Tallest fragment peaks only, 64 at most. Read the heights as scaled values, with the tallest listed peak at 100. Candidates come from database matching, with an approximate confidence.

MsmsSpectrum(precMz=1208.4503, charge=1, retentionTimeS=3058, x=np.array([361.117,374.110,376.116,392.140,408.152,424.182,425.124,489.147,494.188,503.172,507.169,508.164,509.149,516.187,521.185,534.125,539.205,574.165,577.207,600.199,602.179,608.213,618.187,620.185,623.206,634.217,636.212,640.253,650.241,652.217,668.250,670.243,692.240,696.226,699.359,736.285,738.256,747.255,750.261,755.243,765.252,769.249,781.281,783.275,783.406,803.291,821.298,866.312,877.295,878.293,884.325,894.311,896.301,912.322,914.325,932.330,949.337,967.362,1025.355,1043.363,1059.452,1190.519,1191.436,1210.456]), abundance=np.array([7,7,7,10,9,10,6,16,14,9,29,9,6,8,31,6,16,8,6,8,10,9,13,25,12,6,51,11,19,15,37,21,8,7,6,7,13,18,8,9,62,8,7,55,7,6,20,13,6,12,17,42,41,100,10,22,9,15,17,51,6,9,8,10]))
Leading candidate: FEFDEDEMF
Reliability: good
Mods: none
Molecular formula: C55H69N9O20S
Calculated monoisotopic mass: 1207.4380 Da
Intensity explained: 58%
Bond coverage: 7 of 8
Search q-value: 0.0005
From protein: HLA class II histocompatibility antigen, DP alpha 1 chain (HLA-DPA1, P20036)
Location: 55-63
Protein's organism: Homo sapiens
Neutral mass: 1207.443 Da
Residues the ladder does not order: F1-E2
Identified fragments:
  376.116 int(DEM)
  392.140 int(EFD)
  408.152 y3-H2O
  424.182 b3
  489.147 int(DEDE)
  507.169 int(FDED)
  508.164 int(FDED)+i
  521.185 int(EFDE)
  539.205 b4
  640.253 a5
  650.241 b5-H2O
  652.217 y5-H2O
  668.250 b5
  670.243 y5
  765.252 b6-H2O
  783.275 b6
  884.325 a7
  894.311 b7-H2O
  912.322 b7
  914.325 y7-H2O
  932.330 y7
  1025.355 b8-H2O
  1043.363 b8
  1191.436 precursor-NH3

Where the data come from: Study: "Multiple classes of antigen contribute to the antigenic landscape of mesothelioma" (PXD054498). The analysed material came from Homo sapiens. Experimental condition: material: pleural effusion cells; clinical group: epithelioid malignant pleural mesothelioma; extract: HLA class I peptides (W6/32 immunoprecipitation). The experiment did not involve protease digestion of the sample. Instrument = Bruker Daltonics timsTOF series.